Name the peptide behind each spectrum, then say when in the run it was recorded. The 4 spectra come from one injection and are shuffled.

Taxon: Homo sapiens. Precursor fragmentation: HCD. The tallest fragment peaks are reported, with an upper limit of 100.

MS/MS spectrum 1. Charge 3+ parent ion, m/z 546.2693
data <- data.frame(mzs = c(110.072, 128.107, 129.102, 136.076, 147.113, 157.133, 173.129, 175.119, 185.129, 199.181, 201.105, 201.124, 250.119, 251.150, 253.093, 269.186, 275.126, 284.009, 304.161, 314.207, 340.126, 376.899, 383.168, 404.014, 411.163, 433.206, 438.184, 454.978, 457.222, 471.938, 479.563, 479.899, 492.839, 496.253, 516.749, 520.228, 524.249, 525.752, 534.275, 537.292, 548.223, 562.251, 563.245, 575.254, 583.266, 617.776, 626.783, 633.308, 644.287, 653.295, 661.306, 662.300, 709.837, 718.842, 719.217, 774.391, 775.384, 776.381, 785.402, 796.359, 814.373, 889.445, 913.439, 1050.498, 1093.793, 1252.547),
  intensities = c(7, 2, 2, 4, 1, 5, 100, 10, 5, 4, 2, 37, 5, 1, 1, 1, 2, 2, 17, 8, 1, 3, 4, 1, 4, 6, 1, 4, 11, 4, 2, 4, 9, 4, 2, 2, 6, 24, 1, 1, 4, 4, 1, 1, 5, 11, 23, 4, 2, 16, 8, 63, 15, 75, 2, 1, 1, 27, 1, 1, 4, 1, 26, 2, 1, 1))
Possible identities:
1. SLLASDHHLTEEER (confidence 99%)
Fragment annotation: {"173.129": "a2", "718.842": "y12²⁺", "662.300": "y11²⁺", "201.124": "b2", "776.381": "y6", "913.439": "y7", "525.752": "y8²⁺", "626.783": "y10²⁺", "304.161": "y2", "653.295": "y11-H2O²⁺", "709.837": "y12-H2O²⁺", "457.222": "y7²⁺", "617.776": "y10-H2O²⁺", "175.119": "y1", "314.207": "b3", "110.072": "imm H", "433.206": "y3", "583.266": "y9²⁺", "185.129": "int(LA)", "157.133": "int(LA-CO)", "411.163": "int(ASDH)", "562.251": "y4", "1050.498": "y8", "479.563": "y12³⁺", "275.126": "int(HH)", "516.749": "y8-H2O²⁺", "251.150": "int(HL)", "1252.547": "y10", "775.384": "y13²⁺", "340.126": "int(SDH)", "253.093": "int(DH)"}
Eluted at 33.6 min

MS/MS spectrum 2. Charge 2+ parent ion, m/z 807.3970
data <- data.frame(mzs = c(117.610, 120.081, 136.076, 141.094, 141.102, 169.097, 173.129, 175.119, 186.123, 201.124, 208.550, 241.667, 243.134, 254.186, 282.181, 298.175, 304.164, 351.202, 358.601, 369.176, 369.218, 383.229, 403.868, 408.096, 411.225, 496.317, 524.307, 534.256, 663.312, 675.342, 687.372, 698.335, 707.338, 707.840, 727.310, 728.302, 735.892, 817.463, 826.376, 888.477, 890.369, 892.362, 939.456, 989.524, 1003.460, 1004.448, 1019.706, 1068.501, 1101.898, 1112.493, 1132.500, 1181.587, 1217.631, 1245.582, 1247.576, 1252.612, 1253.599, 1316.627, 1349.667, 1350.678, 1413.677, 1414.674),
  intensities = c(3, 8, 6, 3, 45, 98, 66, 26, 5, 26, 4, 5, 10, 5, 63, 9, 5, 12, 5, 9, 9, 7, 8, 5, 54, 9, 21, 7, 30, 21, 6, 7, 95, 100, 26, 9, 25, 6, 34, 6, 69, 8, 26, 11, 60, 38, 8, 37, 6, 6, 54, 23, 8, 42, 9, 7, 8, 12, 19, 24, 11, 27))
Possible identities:
1. SLPALELYEM(ox)FER (confidence 99%)
Fragment annotation: {"707.840": "y11²⁺ 13C", "707.338": "y11²⁺", "890.369": "y6", "173.129": "a2", "282.181": "int(LPA)", "1003.460": "y7", "1132.500": "y8", "411.225": "int(PALE)", "1245.582": "y9", "1068.501": "y8-CH4SO", "826.376": "y6-CH4SO", "663.312": "y5-CH4SO", "939.456": "y7-CH4SO", "175.119": "y1", "201.124": "b2", "727.310": "y5", "1350.678": "y11-CH4SO 13C", "1181.587": "y9-CH4SO", "524.307": "int(PALEL)", "675.342": "y11-CH4SO²⁺", "1349.667": "y11-CH4SO", "351.202": "b4-H2O", "1316.627": "y10", "1413.677": "y11", "298.175": "b3", "369.218": "b4", "120.081": "imm F", "698.335": "y11-H2O²⁺", "687.372": "int(PALELY)", "136.076": "imm Y", "304.164": "y2"}
Eluted at 62.3 min

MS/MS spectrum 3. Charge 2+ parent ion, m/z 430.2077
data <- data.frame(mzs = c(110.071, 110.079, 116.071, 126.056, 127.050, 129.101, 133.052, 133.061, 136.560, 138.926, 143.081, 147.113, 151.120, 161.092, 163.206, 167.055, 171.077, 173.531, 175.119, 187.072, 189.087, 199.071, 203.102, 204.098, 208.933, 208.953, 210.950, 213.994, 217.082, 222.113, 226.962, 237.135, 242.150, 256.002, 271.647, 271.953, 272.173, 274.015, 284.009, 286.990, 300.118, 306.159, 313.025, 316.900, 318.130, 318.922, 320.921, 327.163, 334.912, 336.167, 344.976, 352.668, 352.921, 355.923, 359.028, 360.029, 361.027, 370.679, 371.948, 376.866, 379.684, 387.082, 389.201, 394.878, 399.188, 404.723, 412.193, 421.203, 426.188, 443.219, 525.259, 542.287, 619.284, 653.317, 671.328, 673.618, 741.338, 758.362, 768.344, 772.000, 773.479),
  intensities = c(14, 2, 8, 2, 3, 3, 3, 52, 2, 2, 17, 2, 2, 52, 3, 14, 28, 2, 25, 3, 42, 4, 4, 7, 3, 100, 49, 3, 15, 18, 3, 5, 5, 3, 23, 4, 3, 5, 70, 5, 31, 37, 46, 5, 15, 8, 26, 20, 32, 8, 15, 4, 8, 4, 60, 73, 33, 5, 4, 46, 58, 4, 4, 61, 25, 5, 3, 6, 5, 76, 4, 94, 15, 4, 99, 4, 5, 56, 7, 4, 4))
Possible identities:
1. TSEVHMR (confidence 99%)
Fragment annotation: {"671.328": "y5", "542.287": "y4", "443.219": "y3", "379.684": "y6²⁺", "758.362": "y6", "161.092": "a2", "189.087": "b2", "306.159": "y2", "300.118": "b3-H2O", "171.077": "b2-H2O", "399.188": "b4-H2O", "175.119": "y1", "271.647": "y4²⁺", "327.163": "y5-H2O²⁺", "217.082": "int(SE)", "318.130": "b3", "110.071": "imm H", "336.167": "y5²⁺", "421.203": "parent-H2O²⁺", "426.188": "y3-NH3", "741.338": "y6-NH3", "370.679": "y6-H2O²⁺", "237.135": "int(VH)", "199.071": "int(SE-H2O)", "525.259": "y4-NH3", "653.317": "y5-H2O"}
Eluted at 27.6 min

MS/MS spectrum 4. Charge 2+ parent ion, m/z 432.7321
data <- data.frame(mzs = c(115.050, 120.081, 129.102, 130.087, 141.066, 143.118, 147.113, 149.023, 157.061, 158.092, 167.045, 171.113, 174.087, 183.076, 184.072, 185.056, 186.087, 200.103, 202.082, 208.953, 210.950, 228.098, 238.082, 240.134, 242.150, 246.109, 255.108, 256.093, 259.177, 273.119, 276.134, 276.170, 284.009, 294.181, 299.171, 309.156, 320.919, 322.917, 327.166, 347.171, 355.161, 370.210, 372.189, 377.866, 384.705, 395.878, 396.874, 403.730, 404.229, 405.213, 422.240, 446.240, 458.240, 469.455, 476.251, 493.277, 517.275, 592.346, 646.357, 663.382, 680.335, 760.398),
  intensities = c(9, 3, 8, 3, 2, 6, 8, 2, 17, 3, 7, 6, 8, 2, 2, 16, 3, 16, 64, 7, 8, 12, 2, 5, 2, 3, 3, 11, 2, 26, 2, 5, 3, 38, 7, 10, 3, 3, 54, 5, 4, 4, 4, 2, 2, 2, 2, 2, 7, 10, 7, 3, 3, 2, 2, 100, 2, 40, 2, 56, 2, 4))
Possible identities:
1. SNAVAQFK (confidence 99%)
Fragment annotation: {"493.277": "y4", "202.082": "b2", "663.382": "y6", "592.346": "y5", "294.181": "y2", "273.119": "b3", "200.103": "int(AQ)", "185.056": "b2-NH3", "256.093": "b3-NH3", "405.213": "y3-NH3", "147.113": "y1", "129.102": "y1-H2O", "174.087": "a2", "299.171": "int(VAQ)", "422.240": "y3", "404.229": "y3-H2O", "143.118": "int(AV-CO)", "171.113": "int(AV)", "347.171": "int(AQF)", "276.170": "y2-H2O", "372.189": "b4", "355.161": "b4-NH3", "370.210": "int(AVAQ)", "760.398": "y7-NH3", "120.081": "imm F", "130.087": "y1-NH3", "158.092": "int(NA-CO)", "255.108": "b3-H2O", "446.240": "int(VAQF)", "186.087": "int(NA)", "476.251": "y4-NH3", "276.134": "int(QF)", "184.072": "b2-H2O", "646.357": "y6-NH3", "242.150": "int(AVA)"}
Eluted at 29.9 min